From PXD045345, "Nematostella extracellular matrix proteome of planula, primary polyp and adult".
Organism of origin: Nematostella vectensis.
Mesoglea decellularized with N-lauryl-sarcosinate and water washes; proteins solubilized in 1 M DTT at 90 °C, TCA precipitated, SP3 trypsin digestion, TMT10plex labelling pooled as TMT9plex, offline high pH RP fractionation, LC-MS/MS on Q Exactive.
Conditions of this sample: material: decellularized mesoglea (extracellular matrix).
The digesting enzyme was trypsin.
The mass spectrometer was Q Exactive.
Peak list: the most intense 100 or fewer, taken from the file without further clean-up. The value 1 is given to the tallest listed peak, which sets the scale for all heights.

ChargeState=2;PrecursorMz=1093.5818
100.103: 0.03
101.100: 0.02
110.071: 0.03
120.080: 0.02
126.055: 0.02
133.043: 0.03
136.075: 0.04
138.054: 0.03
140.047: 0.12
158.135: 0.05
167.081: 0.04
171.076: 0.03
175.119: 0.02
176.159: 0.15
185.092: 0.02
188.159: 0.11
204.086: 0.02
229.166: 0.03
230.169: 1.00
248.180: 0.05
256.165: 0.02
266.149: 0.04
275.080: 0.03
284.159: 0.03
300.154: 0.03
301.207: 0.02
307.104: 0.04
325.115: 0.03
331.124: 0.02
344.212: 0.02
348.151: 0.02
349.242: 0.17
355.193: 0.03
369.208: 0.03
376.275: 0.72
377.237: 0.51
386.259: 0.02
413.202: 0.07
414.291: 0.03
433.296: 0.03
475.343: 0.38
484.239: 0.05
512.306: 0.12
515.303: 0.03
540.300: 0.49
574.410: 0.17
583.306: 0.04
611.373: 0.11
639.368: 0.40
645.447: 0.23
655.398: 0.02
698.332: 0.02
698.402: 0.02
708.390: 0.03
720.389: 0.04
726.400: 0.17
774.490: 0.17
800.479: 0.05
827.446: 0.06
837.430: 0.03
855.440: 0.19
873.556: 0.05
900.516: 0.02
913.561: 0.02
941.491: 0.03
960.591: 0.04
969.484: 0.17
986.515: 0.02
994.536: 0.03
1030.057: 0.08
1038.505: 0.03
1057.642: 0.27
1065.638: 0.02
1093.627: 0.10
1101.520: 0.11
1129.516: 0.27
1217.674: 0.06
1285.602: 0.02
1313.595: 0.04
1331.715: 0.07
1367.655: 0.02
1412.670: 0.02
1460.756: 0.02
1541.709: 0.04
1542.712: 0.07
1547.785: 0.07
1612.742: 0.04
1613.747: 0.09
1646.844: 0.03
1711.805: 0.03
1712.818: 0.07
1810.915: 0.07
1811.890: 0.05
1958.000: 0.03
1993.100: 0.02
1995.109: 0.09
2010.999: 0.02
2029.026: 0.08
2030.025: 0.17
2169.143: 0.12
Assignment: [+229.1629]-FYVSENC[+57.0215]PSVEAVVK[+229.1629]
Chance of being right: 99%
Error: -0.2 ppm; Intensity explained: 74%; Backbone bonds with an ion: 14 of 14; Protein's organism: Nematostella vectensis; Observed mass: 2185.149 Da; Stretches of unproven order: none
Assignments: 230.169 -> cleaved tag | 376.275 -> y(1)+ | 377.237 -> b(1)+ | 540.300 -> b(2)+ | 639.368 -> b(3)+ | 475.343 -> y(2)+ | 1057.642 -> y(8)+ | 1129.516 -> b(7)+ | 645.447 -> y(4)+ | 855.440 -> b(5)+ | 969.484 -> b(6)+ | 726.400 -> b(4)+ | 774.490 -> y(5)+ | 349.242 -> a(1)+ | 574.410 -> y(3)+ | 512.306 -> a(2)+ | 1101.520 -> a(7)+ | 611.373 -> a(3)+ | 413.202 -> internal PSVE | 1331.715 -> y(10)+ | 1547.785 -> y(12)+ | 827.446 -> a(5)+ | 1217.674 -> y(9)+ | 873.556 -> y(6)+ | 484.239 -> internal PSVEA | 1313.595 -> b(9)+ | 583.306 -> internal PSVEAV | 1612.742 -> b(12)+ | 266.149 -> internal PSV-H2O | 960.591 -> y(7)+ | 1541.709 -> b(11)+ | 167.081 -> internal PS-H2O | 136.075 -> imm(Y) | 284.159 -> internal PSV | 837.430 -> b(5)-H2O+ | 133.043 -> imm(C(cam)) | 300.154 -> internal VEA | 941.491 -> a(6)+ | 1711.805 -> b(13)+ | 275.080 -> internal NC[+57.0215] | 1646.844 -> y(13)+ | 708.390 -> b(4)-H2O+ | 185.092 -> internal PS | 120.080 -> imm(F) | 1412.670 -> b(10)+ | 1460.756 -> y(11)+ | 331.124 -> internal SEN | 698.402 -> a(4)+ | 1285.602 -> a(9)+